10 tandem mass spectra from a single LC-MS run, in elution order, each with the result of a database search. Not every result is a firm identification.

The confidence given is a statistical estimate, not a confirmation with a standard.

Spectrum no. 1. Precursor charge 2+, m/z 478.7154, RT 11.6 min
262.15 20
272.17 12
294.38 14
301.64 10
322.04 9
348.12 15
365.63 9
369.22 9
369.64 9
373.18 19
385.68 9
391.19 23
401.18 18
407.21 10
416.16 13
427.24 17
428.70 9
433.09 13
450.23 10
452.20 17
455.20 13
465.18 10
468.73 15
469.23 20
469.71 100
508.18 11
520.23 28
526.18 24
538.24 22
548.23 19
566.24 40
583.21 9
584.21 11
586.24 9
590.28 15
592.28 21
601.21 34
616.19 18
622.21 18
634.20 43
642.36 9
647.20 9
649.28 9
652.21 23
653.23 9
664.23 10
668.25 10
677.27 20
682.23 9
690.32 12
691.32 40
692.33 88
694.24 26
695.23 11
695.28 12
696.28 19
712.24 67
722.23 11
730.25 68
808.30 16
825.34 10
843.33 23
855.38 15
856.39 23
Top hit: LLEGEESR plus an aluminium ion in place of three protons (+23.958 Da), site not determined (confidence 90%)
Annotated peaks: 262.15 y2, 391.19 y3, 601.21 y5, 730.25 y6, 365.63 y6++, 843.33 y7, 566.24 b5, 695.28 b6, 373.18 y3-H2O, 526.18 y4-H2O, 712.24 y6-H2O, 825.34 y7-H2O, 548.23 b5-H2O, 677.27 b6-H2O, 538.24 a5, 469.71 precursor-H2O++

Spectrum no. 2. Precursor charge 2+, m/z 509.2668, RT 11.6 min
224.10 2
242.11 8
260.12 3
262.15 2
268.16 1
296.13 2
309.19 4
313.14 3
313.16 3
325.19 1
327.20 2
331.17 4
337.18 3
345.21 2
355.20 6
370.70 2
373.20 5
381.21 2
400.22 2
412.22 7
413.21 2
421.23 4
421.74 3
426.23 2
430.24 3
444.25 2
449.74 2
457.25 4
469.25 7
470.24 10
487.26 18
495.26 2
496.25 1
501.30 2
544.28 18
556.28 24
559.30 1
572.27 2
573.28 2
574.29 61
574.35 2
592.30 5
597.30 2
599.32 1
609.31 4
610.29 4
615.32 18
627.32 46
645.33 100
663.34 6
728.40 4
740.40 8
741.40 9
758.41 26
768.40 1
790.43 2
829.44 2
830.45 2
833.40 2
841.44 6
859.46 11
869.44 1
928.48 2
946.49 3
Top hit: ASTLASGVS(-18.01)SR (confidence 80%) or ASTLASGVSS(-18.01)R (confidence 10%)
Annotated peaks for the leading candidate: 262.15 y2, 331.17 y3, 430.24 y4, 487.26 y5, 574.29 y6, 645.33 y7, 758.41 y8, 859.46 y9, 946.49 y10, 260.12 b3, 373.20 b4, 444.25 b5, 313.16 y3-H2O, 412.22 y4-H2O, 413.21 y4-NH3, 469.25 y5-H2O, 470.24 y5-NH3, 556.28 y6-H2O, 627.32 y7-H2O, 740.40 y8-H2O, 370.70 y8-H2O++, 841.44 y9-H2O, 421.23 y9-H2O++, 928.48 y10-H2O, 242.11 b3-H2O, 355.20 b4-H2O, 426.23 b5-H2O, 345.21 a4

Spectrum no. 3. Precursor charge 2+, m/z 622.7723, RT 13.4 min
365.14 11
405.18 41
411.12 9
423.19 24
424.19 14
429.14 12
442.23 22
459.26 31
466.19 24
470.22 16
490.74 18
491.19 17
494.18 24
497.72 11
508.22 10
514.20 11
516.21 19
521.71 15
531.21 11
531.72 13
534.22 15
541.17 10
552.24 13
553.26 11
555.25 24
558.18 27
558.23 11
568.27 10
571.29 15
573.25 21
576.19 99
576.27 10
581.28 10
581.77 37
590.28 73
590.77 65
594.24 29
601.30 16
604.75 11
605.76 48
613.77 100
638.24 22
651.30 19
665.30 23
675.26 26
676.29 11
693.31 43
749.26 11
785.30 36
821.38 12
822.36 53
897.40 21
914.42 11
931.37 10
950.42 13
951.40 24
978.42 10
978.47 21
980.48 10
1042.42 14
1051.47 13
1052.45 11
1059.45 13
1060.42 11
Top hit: unidentified

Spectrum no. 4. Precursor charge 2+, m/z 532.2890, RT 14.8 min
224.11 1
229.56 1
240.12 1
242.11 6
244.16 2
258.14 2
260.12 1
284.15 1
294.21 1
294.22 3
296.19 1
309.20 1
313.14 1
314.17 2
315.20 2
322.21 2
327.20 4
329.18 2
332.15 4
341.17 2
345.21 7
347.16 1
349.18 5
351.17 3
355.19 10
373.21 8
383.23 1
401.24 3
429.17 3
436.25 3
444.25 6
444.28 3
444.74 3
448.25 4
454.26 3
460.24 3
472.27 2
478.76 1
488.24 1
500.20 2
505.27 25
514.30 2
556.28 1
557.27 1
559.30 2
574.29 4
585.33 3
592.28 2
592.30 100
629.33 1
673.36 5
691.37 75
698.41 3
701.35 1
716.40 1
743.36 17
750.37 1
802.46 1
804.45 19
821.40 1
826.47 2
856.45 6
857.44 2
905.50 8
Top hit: TTGIVSTTQR (confidence 80%) or TGTIVSTTQR (confidence 10%)
Annotated peaks for the leading candidate: 505.27 y4, 592.30 y5, 691.37 y6, 804.45 y7, 260.12 b3, 373.21 b4, 472.27 b5, 488.24 y4-NH3, 574.29 y5-H2O, 673.36 y6-H2O, 242.11 b3-H2O, 355.19 b4-H2O, 454.26 b5-H2O, 345.21 a4, 444.28 a5, 401.24 internal-IVST

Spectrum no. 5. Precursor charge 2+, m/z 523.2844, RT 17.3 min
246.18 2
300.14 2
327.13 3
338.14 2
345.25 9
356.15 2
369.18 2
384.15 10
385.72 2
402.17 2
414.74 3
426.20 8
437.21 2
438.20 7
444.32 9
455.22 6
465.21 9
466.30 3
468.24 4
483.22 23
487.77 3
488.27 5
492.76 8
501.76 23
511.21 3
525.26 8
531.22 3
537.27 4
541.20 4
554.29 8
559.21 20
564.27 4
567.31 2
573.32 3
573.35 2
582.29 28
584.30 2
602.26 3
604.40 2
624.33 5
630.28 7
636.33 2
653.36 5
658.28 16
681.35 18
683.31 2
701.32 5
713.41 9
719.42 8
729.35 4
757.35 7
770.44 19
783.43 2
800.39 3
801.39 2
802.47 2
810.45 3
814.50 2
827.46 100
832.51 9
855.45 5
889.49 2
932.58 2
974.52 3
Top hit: AFGGGT(-18.01)EVVVK (confidence 75%) or AFGGGTE(-18.01)VVVK (confidence 10%)
Annotated peaks for the leading candidate: 246.18 y2, 345.25 y3, 444.32 y4, 713.41 y7, 770.44 y8, 385.72 y8++, 827.46 y9, 974.52 y10, 487.77 y10++, 602.26 b7, 701.32 b8, 800.39 b9, 683.31 b8-H2O, 327.13 internal-GGT(-18.01)E

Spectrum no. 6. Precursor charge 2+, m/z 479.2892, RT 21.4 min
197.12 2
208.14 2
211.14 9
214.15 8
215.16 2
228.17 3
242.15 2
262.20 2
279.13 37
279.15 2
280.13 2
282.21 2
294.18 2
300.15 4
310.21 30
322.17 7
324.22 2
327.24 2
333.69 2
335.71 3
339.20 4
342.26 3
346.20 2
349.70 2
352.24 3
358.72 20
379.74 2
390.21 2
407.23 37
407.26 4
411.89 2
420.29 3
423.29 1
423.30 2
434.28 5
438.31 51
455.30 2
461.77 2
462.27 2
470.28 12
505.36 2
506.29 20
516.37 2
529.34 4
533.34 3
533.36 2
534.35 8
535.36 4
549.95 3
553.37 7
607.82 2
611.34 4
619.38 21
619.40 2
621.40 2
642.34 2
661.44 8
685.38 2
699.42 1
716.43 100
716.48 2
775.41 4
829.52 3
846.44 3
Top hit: QLPLVKPY (confidence 99%)
Modifications: none
Elemental formula: C47H76N10O11
Cleavages seen: 6 of 7
Annotated peaks: 279.13 y2, 407.23 y3, 506.29 y4, 619.38 y5, 716.43 y6, 358.72 y6++, 829.52 y7, 339.20 b3, 322.17 b3-NH3, 434.28 b4-H2O, 533.34 b5-H2O, 661.44 b6-H2O, 379.74 b7-H2O++, 214.15 a2, 470.28 precursor-H2O++, 211.14 internal-LP, 228.17 internal-VK, 310.21 internal-PLV, 324.22 internal-LPL, 438.31 internal-PLVK

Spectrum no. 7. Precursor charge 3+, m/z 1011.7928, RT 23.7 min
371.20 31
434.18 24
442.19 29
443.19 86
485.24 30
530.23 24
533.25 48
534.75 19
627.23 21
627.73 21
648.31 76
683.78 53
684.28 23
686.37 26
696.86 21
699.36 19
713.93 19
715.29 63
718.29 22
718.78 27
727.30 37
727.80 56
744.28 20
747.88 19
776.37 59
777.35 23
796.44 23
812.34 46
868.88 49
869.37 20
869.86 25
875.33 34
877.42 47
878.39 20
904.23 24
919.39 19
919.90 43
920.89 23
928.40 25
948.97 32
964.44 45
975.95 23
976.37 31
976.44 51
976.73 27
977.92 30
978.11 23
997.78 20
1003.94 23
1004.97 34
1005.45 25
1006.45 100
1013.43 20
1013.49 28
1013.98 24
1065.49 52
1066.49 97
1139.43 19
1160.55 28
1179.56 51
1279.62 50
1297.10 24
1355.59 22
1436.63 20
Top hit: TPQN(+0.98)SADC(+57.02)TYNLSSTLTLTSTQYNSHK (confidence 80%) or TPQ(+0.98)NSADC(+57.02)TYNLSSTLTLTSTQYNSHK (confidence 20%)
Annotated peaks for the leading candidate: 371.20 y3, 648.31 y5, 776.37 y6, 877.42 y7, 964.44 y8, 1065.49 y9, 533.25 y9++, 1279.62 y11, 696.86 y12++, 978.11 y26+++, 442.19 b4, 715.29 b7, 875.33 b8, 976.37 b9, 1139.43 b10, 1160.55 y10-H2O

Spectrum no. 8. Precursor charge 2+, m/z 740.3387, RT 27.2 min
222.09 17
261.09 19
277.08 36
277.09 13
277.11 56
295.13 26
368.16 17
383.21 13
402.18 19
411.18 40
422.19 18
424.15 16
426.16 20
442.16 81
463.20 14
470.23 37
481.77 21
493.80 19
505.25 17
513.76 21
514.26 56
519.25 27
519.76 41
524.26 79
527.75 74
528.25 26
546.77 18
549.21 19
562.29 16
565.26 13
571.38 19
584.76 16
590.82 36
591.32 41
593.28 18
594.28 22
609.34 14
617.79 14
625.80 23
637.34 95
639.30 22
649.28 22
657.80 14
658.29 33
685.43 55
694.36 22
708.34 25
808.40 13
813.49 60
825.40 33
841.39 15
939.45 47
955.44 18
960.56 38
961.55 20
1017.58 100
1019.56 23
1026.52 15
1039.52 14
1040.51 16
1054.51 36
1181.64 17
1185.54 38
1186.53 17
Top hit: LC(+57.02)HLLGMNVM(+15.99)EF (confidence 65%) or LC(+57.02)HLLGM(+15.99)NVMEF (confidence 35%)
Annotated peaks for the leading candidate: 295.13 y2, 442.16 y3, 411.18 b3, 524.26 b4, 637.34 b5, 694.36 b6, 825.40 b7, 939.45 b8, 470.23 b8++, 519.76 b9++, 1185.54 b10, 593.28 b10++, 657.80 b11++, 277.11 y2-H2O, 424.15 y3-H2O, 584.76 b10-NH3++, 649.28 b11-NH3++, 609.34 a5, 402.18 internal-GMNV

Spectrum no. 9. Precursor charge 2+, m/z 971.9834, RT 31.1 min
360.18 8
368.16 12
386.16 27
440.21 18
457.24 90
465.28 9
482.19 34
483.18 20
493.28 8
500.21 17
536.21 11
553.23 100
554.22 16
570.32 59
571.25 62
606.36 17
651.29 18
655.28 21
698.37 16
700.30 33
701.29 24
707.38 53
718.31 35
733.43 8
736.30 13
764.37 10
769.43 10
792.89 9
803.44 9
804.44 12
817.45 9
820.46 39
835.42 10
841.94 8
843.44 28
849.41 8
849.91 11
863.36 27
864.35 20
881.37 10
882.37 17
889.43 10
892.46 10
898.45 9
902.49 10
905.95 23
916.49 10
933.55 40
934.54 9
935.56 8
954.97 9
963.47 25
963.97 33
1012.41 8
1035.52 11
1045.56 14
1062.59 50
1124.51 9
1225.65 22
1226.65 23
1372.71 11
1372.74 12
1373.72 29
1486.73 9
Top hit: EQQNAFYEILHLPNLN (confidence 99%)
Modifications: none
Elemental formula: C88H131N23O27
Cleavages seen: 14 of 15
Annotated peaks: 360.18 y3, 457.24 y4, 570.32 y5, 707.38 y6, 820.46 y7, 933.55 y8, 1062.59 y9, 1225.65 y10, 1372.74 y11, 843.44 y14++, 386.16 b3, 500.21 b4, 571.25 b5, 718.31 b6, 881.37 b7, 1486.73 b12, 849.41 b14++, 905.95 b15++, 440.21 y4-NH3, 803.44 y7-NH3, 1045.56 y9-NH3, 898.45 y15-H2O++, 368.16 b3-H2O, 482.19 b4-H2O, 483.18 b4-NH3, 553.23 b5-H2O, 554.22 b5-NH3, 700.30 b6-H2O, 701.29 b6-NH3, 863.36 b7-H2O, 864.35 b7-NH3, 963.47 precursor-NH3++, 493.28 internal-EILH, 849.91 b14++ M+1, 963.97 precursor-NH3++ M+1, 1226.65 y10 M+1

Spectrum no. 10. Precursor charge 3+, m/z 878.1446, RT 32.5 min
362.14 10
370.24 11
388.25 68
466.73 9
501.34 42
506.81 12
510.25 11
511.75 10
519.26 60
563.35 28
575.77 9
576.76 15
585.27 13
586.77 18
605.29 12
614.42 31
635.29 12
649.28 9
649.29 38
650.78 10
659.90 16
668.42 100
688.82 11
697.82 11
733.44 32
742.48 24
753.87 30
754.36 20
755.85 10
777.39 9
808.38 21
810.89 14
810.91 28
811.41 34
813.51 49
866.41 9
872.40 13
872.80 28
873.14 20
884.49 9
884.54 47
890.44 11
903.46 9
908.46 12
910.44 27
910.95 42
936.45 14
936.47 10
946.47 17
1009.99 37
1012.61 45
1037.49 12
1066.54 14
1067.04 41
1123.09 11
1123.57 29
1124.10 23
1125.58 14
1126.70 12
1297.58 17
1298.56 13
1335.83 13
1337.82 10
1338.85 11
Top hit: N(+0.98)LHQSGAVQTMEPLIQAAQLLQLK (confidence 75%) or NLHQ(+0.98)SGAVQTMEPLIQAAQLLQLK (confidence 15%)
Annotated peaks for the leading candidate: 388.25 y3, 501.34 y4, 614.42 y5, 742.48 y6, 813.51 y7, 884.54 y8, 1012.61 y9, 506.81 y9++, 563.35 y10++, 1335.83 y12, 668.42 y12++, 808.38 b8, 936.45 b9, 1037.49 b10, 519.26 b10++, 1297.58 b12, 649.29 b12++, 697.82 b13++, 754.36 b14++, 810.91 b15++, 910.44 b17++, 1009.99 b19++, 1066.54 b20++, 1123.09 b21++, 370.24 y3-H2O, 659.90 y12-NH3++, 510.25 b10-H2O++, 575.77 b11-H2O++, 688.82 b13-H2O++, 866.41 b16-NH3++, 908.46 a9, 362.14 internal-TME, 811.41 b15++ M+1, 910.95 b17++ M+1

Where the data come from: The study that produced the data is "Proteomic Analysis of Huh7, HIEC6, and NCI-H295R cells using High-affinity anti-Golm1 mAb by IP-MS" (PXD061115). The sample originates from Homo sapiens. Digestion: trypsin. Note that the instrument was Bruker Daltonics timsTOF series.